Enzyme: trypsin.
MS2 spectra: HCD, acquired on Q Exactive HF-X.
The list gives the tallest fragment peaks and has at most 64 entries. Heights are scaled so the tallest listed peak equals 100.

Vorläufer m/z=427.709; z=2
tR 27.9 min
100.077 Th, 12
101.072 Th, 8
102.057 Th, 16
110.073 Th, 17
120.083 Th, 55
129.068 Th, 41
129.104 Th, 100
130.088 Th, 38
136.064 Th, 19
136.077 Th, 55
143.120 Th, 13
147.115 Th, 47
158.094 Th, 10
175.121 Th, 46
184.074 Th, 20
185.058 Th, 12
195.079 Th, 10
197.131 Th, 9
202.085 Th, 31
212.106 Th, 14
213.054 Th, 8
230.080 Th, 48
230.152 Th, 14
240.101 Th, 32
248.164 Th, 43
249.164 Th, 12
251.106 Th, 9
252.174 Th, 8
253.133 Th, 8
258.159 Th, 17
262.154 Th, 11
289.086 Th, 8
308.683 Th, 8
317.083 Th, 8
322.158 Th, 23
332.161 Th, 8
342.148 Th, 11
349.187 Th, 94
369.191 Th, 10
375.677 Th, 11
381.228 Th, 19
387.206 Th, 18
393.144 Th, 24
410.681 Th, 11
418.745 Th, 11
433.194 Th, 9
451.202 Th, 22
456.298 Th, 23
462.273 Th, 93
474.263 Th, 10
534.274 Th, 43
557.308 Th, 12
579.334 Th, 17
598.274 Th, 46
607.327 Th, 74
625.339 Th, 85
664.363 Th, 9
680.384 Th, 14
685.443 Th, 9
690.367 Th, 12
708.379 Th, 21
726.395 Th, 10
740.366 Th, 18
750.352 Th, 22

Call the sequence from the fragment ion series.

Precursor at m/z 427.709 and 2+, hence neutral mass 853.403 Da.

Beginning at water plus a proton (19.018), read the y ions from the C-terminus:
y1 175.121: +156.103 = R
y2 262.154: +87.033 = S
y3 349.187: +87.033 = S
y4 462.273: +113.086 = L/I
y5 625.339: +163.066 = Y
y6 740.366: +115.027 = D
Between the last y ion and the whole peptide (MH+): 114.04 = N

b series, read from the N-terminus, starting from a proton (1.007):
b2 230.080: +229.073 = possibly D + N
b3 393.144: +163.064 = Y

The match is the peptide NDYISSR. Its calculated mass is 853.393 Da. Caveat: nothing in these steps tells L from I.

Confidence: 0.99
Fragment matches:
ion	m/z
Y immonium	136.077
y_1-NH3	158.094
y_1	175.121
a_2	202.085
b_2-NH3	213.054
b_2	230.080
y_2	262.154
y_3-NH3	332.161
y_3	349.187
b_3	393.144
y_4	462.273
y_5-H2O	607.327
y_5	625.339
y_6	740.366